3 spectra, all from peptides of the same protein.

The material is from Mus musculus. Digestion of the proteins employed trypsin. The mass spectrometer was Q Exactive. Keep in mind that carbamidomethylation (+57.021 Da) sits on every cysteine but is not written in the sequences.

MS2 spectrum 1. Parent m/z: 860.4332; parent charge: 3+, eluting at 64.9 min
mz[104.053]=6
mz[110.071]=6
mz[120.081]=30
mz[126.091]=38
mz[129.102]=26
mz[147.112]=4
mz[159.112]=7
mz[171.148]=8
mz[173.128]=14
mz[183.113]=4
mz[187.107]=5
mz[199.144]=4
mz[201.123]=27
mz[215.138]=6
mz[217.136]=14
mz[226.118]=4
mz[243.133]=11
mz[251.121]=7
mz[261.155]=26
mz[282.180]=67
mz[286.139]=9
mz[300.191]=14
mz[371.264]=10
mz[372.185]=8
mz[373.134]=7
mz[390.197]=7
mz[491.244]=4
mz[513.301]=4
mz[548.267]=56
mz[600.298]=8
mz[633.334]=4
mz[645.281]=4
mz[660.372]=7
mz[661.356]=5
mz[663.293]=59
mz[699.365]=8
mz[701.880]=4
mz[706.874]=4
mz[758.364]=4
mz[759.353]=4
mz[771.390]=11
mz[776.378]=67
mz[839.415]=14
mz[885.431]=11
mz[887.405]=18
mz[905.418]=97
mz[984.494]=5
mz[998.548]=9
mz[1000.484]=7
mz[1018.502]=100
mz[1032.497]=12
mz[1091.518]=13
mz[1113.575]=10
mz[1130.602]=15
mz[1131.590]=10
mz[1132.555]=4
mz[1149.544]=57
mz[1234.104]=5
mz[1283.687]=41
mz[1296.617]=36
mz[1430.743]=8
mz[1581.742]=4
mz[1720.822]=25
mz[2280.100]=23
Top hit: LSVVDQEKVDK(ac)FMIELDGTENK, very strong, 99%
What each peak is: y1+ = 147.112 | y2+ = 261.155 | y3+ = 390.197 | y4+ = 491.244 | y5+ = 548.267 | y6+ = 663.293 | y7+ = 776.378 | y8+ = 905.418 | y9+ = 1018.502 | y10+ = 1149.544 | y11+ = 1296.617 | y13+ = 1581.742 | y19+ = 2280.100 | b2+ = 201.123 | b3+ = 300.191 | b7+ = 771.390 | b9+ = 998.548 | b10+ = 1113.575 | b11+ = 1283.687 | b12+ = 1430.743 | y1-H2O+ = 129.102 | y3-H2O+ = 372.185 | y6-H2O+ = 645.281 | y7-H2O+ = 758.364 | y7-NH3+ = 759.353 | y8-H2O+ = 887.405 | y9-H2O+ = 1000.484 | b2-H2O+ = 183.113 | b3-H2O+ = 282.180 | b11-H2O++ = 633.334 | b12-H2O++ = 706.874 | a2+ = 173.128 | int(SV-CO) = 159.112 | int(VV-CO) = 171.148 | int(SV) = 187.107 | int(VV) = 199.144 | int(IE-CO) = 215.138 | int(IE) = 243.133 | int(DK(ac)) = 286.139 | int(DQE) = 373.134 | int(KVDK(ac)) = 513.301 | imm(M) = 104.053 | imm(F) = 120.081 | imm(K(ac)-NH3) = 126.091

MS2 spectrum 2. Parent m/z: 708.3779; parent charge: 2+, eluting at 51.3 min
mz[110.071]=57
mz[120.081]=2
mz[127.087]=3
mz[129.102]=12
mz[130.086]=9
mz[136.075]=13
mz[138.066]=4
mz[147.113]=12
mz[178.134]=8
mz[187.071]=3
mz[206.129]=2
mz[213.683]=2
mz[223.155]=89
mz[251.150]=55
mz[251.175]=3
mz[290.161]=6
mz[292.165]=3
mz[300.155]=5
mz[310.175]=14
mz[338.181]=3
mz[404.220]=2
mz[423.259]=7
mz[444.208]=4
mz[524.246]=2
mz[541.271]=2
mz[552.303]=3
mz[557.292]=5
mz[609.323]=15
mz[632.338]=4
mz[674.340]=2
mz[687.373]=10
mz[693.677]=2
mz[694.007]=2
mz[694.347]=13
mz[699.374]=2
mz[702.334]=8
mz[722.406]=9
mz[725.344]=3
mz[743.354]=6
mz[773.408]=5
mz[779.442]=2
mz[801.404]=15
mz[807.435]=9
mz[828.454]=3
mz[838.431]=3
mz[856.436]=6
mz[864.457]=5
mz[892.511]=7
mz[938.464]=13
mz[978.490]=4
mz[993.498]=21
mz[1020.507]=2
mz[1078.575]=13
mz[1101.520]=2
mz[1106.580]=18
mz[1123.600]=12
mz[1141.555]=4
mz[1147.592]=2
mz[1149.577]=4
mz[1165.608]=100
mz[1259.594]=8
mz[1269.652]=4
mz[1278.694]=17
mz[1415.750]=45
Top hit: HISGEK(ac)LGELYK, very strong, 99%
What each peak is: y1+ = 147.113 | y2+ = 310.175 | y3+ = 423.259 | y4+ = 552.303 | y5+ = 609.323 | y6+ = 722.406 | y7+ = 892.511 | y9+ = 1078.575 | y10+ = 1165.608 | y11+ = 1278.694 | b2+ = 251.150 | b3+ = 338.181 | b5+ = 524.246 | b6+ = 694.347 | b7+ = 807.435 | b7++ = 404.220 | b8+ = 864.457 | b9+ = 993.498 | b10+ = 1106.580 | b11+ = 1269.652 | y1-H2O+ = 129.102 | y1-NH3+ = 130.086 | y2-H2O+ = 292.165 | y10-H2O+ = 1147.592 | a2+ = 223.155 | a7+ = 779.442 | parent-H2O++ = 699.374 | parent+ = 1415.750 | int(GE) = 187.071 | int(EK(ac)) = 300.155 | int(SGEK(ac)) = 444.208 | imm(H) = 110.071 | imm(Y) = 136.075

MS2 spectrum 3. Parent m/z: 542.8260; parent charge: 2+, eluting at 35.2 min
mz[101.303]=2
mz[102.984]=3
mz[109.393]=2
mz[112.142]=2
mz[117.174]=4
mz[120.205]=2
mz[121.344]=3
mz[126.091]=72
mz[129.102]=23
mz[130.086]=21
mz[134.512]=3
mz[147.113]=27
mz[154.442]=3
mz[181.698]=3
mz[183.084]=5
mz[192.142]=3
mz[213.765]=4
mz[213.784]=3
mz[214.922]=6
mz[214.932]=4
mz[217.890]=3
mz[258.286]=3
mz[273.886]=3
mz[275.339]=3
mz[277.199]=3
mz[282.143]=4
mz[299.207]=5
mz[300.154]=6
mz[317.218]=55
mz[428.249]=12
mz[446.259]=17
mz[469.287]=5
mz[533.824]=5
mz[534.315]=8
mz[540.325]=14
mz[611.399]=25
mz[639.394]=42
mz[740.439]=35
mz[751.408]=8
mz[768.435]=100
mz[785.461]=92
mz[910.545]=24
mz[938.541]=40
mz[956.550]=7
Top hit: RIAQAVEK(ac)K, very strong, 99%
What each peak is: y1+ = 147.113 | y2+ = 317.218 | y3+ = 446.259 | b4+ = 469.287 | b5+ = 540.325 | b6+ = 639.394 | b7+ = 768.435 | b8+ = 938.541 | y1-H2O+ = 129.102 | y1-NH3+ = 130.086 | y2-H2O+ = 299.207 | y3-H2O+ = 428.249 | b7-NH3+ = 751.408 | a6+ = 611.399 | a7+ = 740.439 | a8+ = 910.545 | parent-H2O++ = 533.824 | parent-NH3++ = 534.315 | int(EK(ac)-H2O) = 282.143 | int(EK(ac)) = 300.154 | imm(K(ac)-NH3) = 126.091

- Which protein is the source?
  Beta-enolase (Eno3, P21550).

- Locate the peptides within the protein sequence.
  LSVVDQEKVDKFMIELDGTENK (82-103), HISGEKLGELYK (270-281), RIAQAVEKK (327-335).

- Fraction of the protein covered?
  That is 43 of 434 residues, so 10%.